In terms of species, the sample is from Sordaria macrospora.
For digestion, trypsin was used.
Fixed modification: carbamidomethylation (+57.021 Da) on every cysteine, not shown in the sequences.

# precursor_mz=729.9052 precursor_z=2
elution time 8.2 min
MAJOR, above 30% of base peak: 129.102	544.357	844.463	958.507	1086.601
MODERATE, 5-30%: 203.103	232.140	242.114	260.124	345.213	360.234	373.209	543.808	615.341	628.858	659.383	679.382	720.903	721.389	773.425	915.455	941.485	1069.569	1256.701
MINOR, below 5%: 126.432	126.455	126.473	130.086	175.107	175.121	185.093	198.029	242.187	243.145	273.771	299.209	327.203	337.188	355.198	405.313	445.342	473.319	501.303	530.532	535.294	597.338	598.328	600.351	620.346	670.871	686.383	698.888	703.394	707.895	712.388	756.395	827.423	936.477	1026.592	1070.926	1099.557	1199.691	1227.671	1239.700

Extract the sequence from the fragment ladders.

The neutral mass of the precursor (m/z 729.9052, 2+) is 1457.796 Da.

y series, C-terminal residue first, counted from water plus a proton (19.018):
y1 175.121: +156.103 = R
y2 232.140: +57.019 = G
y3 360.234: +128.094 = K
y4 473.319: +113.085 = L/I
y5 544.357: +71.038 = A
y6 659.383: +115.026 = D
y7 773.425: +114.042 = N
y8 844.463: +71.038 = A
y9 958.507: +114.044 = N
y10 1086.601: +128.094 = K
y11 1199.691: +113.090 = L/I
y12 1256.701: +57.010 = G
Last y -> MH+ (whole peptide): 202.10 = maybe T + T

b series | from N-terminus | start H+ (1.007):
b2 203.103: +202.096 = possibly A + M, or T + T (order not shown)
b3 260.124: +57.021 = G
b4 373.209: +113.085 = L/I
b5 501.303: +128.094 = K
b6 615.341: +114.038 = N
b7 686.383: +71.042 = A
b9 915.455: +229.072 = possibly D + N (order not shown)
b? 1227.671: +312.216 = maybe R + R
(MH+ - H2O) less the final b ion: 213.12 = possibly G + R, or N + V (order not shown)

Combined: (202.096 Da)GLKNANDALKGR. These steps give only the mass of each gap. Mass does not tell L from I, so L stands for either.

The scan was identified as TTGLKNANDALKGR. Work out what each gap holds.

202.096 = TT (calculated 202.095)
Whole peptide: calculated 1457.795 Da, measured 1457.796.

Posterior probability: 99%
Ions assigned:
  175.121 y1 +R
  232.140 y2 +G
  360.234 y3 +K
  473.319 y4 +L
  544.357 y5 +A
  659.383 y6 +D
  773.425 y7 +N
  844.463 y8 +A
  958.507 y9 +N
  1086.601 y10 +K
  543.808 y10^2
  1199.691 y11 +L
  600.351 y11^2
  1256.701 y12 +G
  628.858 y12^2
  679.382 y13^2 +T
  203.103 b2 +TT
  260.124 b3 +G
  373.209 b4 +L
  501.303 b5 +K
  615.341 b6 +N
  686.383 b7 +A
  915.455 b9 +ND
  1227.671 b12 +ALK
  756.395 y7-NH3
  941.485 y9-NH3
  1069.569 y10-NH3
  535.294 y10-NH3^2
  620.346 y12-NH3^2
  670.871 y13-NH3^2
  185.093 b2-H2O
  242.114 b3-H2O
  355.198 b4-H2O
  597.338 b6-H2O
  175.107 a2
  345.213 a4
  720.903 p-H2O^2
  721.389 p-NH3^2
  242.187 int(LK)
  243.145 int(KN)
  299.209 int(GLK)